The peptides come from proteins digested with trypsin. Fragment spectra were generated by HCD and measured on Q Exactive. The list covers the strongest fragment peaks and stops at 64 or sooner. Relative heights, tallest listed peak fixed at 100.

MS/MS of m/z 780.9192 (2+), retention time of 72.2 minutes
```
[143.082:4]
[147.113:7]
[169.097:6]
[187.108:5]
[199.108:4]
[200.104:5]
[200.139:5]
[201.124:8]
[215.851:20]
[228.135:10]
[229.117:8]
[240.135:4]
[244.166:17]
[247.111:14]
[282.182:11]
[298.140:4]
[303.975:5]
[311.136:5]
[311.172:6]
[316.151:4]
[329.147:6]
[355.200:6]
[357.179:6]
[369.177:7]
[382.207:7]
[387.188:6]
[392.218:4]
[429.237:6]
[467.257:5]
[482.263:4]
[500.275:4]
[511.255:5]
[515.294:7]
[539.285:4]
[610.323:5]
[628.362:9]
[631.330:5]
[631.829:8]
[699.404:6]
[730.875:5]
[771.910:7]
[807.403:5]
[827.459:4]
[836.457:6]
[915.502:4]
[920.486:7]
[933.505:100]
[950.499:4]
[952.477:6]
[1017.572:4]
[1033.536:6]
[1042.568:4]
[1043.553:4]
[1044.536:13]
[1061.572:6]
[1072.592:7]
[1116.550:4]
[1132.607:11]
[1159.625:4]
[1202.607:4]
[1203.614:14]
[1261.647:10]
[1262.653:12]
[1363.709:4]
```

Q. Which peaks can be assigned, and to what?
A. y1 +K at 147.11 | y4 +GST at 392.22 | y5 +F at 539.29 | y8 +PSL at 836.46 | y9 +P at 933.51 | y9++ at 467.26 | y10 +Q at 1061.57 | y11 +A at 1132.61 | y12 +E at 1261.65 | y12++ at 631.33 | b2 +IS at 201.12 | b4 +VE at 429.24 | b5 +A at 500.28 | y9-H2O at 915.50 | y10-H2O at 1043.55 | y10-NH3 at 1044.54 | b3-H2O at 282.18 | b5-H2O at 482.26 | b6-H2O at 610.32 | p-H2O++ at 771.91 | int SV-H2O at 169.10 | int SV at 187.11 | int AQ at 200.10 | int VE at 229.12 | int SVE-H2O at 298.14 | int EAQ-H2O at 311.14 | int SVE at 316.15 | int EAQ at 329.15 | int SVEA at 387.19 | y12 M+1 at 1262.65

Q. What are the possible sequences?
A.
#1 ISVEAQPPSLFGSTK (confidence 99%)